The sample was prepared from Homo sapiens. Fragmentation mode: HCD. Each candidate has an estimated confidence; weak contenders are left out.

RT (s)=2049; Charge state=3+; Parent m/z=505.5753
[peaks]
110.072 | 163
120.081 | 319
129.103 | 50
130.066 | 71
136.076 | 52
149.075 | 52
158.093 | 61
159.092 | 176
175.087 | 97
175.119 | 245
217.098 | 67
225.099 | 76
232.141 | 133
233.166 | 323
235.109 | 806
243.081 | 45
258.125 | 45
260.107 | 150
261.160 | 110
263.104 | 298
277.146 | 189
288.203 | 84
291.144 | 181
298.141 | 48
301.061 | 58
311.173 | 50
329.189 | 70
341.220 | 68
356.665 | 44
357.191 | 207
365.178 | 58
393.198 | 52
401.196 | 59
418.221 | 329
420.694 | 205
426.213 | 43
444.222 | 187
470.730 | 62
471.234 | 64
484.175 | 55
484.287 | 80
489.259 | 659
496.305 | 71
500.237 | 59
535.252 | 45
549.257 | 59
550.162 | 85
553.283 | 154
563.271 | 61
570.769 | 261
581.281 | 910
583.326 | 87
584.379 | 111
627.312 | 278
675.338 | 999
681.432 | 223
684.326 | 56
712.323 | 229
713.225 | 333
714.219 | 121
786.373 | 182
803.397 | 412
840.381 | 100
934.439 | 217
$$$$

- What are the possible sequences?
  1. RAESHMQWAWGR (prob. 99%)

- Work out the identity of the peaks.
  175.119 = y1, 232.141 = y2, 418.221 = y3, 489.259 = y4, 675.338 = y5, 803.397 = y6, 934.439 = y7, 357.191 = b3, 444.222 = b4, 581.281 = b5, 291.144 = b5++, 712.323 = b6, 356.665 = b6++, 840.381 = b7, 420.694 = b7++, 549.257 = b9++, 158.093 = y1-NH3, 401.196 = y3-NH3, 786.373 = y6-NH3, 570.769 = y9-H2O++, 426.213 = b4-H2O, 563.271 = b5-H2O, 553.283 = a5, 684.326 = a6, 225.099 = SH internal, 258.125 = WA internal, 260.107 = MQ internal, 110.072 = imm H, 159.092 = imm W

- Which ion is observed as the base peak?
  The signal at m/z 675.338 corresponds to y5, namely the last 5 residues (WAWGR), charge 1+.

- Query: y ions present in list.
  y1, y2, y3, y4, y5, y6 and y7.

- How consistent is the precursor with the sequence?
  The deviation from the calculated m/z of 505.5738 is +2.9 ppm.

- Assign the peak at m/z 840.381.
  m/z 840.381 is due to b7, that is, the first 7 residues (RAESHMQ), charge 1+.